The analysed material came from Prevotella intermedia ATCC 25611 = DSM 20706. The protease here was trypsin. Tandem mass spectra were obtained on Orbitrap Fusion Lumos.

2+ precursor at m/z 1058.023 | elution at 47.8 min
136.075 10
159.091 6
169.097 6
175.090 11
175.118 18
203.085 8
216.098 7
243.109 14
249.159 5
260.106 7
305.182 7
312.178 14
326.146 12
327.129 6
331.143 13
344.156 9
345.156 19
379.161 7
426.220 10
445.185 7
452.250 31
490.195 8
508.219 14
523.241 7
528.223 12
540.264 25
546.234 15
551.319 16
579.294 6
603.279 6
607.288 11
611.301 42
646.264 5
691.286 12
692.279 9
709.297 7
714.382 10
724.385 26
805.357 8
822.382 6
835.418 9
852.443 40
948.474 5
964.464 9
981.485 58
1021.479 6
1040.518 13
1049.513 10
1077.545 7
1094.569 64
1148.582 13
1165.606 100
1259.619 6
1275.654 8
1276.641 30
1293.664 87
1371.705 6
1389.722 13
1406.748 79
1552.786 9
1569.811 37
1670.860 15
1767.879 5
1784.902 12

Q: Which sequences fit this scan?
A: AMQNTYLQALEQLANNHR (0.99)

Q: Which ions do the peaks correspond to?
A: 136.075 -> imm Y; 175.090 -> a2; 175.118 -> y1; 203.085 -> b2; 216.098 -> internal NT; 243.109 -> internal QN; 260.106 -> internal MQ; 312.178 -> y2; 326.146 -> internal QNT-H2O; 331.143 -> b3; 344.156 -> internal QNT; 379.161 -> internal NTY; 426.220 -> y3; 445.185 -> b4; 523.241 -> y4-NH3; 528.223 -> b5-H2O; 540.264 -> y4; 546.234 -> b5; 611.301 -> y5; 691.286 -> b6-H2O; 709.297 -> b6; 724.385 -> y6; 805.357 -> b7-NH3; 822.382 -> b7; 835.418 -> y7-NH3; 852.443 -> y7; 948.474 -> y16-NH3^2; 964.464 -> y8-NH3; 981.485 -> y8; 1021.479 -> b9; 1049.513 -> precursor-NH3^2; 1077.545 -> y9-NH3; 1094.569 -> y9; 1148.582 -> y10-NH3; 1165.606 -> y10; 1275.654 -> y11-H2O; 1276.641 -> y11-NH3; 1293.664 -> y11; 1389.722 -> y12-NH3; 1406.748 -> y12; 1552.786 -> y13-NH3; 1569.811 -> y13; 1670.860 -> y14; 1767.879 -> y15-NH3; 1784.902 -> y15

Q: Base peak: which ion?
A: mz=1165.606; ion=y10; description=the last 10 residues (ALEQLANNHR), charge 1+

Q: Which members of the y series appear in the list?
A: y1, y2, y3, y4, y5, y6, y7, y8, y9, y10, y11, y12, y13, y14 and y15.

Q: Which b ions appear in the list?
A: b2, b3, b4, b5, b6, b7 and b9.